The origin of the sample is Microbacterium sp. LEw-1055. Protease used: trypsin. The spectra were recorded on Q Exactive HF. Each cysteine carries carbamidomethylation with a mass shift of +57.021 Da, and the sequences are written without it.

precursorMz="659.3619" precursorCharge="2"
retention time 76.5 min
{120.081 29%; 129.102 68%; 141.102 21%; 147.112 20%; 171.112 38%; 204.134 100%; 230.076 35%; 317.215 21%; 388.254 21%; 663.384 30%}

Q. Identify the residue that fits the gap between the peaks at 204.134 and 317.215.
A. They sit 113.081 apart, and that matches leucine or isoleucine (L/I) (residue mass 113.084).

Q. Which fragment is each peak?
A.
147.112 y1 +K
204.134 y2 +G
317.215 y3 +I
388.254 y4 +A
663.384 y6 +FQ
171.112 b2 +LG
129.102 y1-H2O
230.076 int(GGD)
120.081 imm. F

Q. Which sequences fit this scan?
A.
* LGGDQALFQAIGK	very high, 99%